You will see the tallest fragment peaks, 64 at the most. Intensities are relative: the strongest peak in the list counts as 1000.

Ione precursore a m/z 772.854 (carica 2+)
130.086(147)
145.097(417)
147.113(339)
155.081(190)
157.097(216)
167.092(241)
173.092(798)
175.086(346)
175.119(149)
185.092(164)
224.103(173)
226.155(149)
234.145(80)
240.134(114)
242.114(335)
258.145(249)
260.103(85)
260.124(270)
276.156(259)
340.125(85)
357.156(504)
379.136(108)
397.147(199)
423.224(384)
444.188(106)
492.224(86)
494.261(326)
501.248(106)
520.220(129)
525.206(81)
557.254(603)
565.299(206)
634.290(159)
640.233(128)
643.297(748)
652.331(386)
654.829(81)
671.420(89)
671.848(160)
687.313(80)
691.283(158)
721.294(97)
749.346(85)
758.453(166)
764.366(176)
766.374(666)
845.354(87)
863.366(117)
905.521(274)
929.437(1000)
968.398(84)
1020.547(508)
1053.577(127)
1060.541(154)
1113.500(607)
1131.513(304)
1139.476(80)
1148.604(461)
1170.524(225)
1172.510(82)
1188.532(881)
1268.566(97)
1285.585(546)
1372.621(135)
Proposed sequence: TASPGW[Oxidation]YNSAAFEK, fairly confident
Mods: oxidation on W6
Calculated monoisotopic mass: 1543.6943 Da
Stretches of unproven order: T1-A2
Marked peaks:
y1-NH3: 130.086
a2: 145.097
y1: 147.113
b2-H2O: 155.081
internal-SP-CO: 157.097
b2: 173.092
internal-SP: 185.092
b3-H2O: 242.114
y2-H2O: 258.145
internal-GW[Oxidation]: 260.103
b3: 260.124
y2: 276.156
internal-PGW[Oxidation]: 357.156
y3: 423.224
internal-SPGW[Oxidation]: 444.188
y4: 494.261
internal-PGW[Oxidation]Y: 520.220
y9-H2O++: 557.254
y5: 565.299
y11-H2O++: 634.290
y11++: 643.297
y6: 652.331
internal-PGW[Oxidation]YNS: 721.294
y7-NH3: 749.346
y7: 766.374
y8: 929.437
y9-H2O: 1113.500
y9: 1131.513
y10-H2O: 1170.524
y10: 1188.532
y11-NH3: 1268.566
y11: 1285.585
y12: 1372.621

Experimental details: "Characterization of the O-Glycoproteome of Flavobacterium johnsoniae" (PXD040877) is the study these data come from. The sample was obtained from Flavobacterium johnsoniae UW101. The study characterises the O-glycoproteome of the gliding Bacteroidota bacterium Flavobacterium johnsoniae, identifying glycosylation sites and the major glycan structure. Cells were fractionated into membrane (cell envelope), soluble and culture fluid fractions. Each fraction was separated by SDS-PAGE into 12 bands and analysed. Conditions of this sample: strain: UW101; extract: SDS-PAGE gel bands, trypsin digest. The enzyme used for digestion was trypsin. Acquired on Orbitrap Fusion Lumos.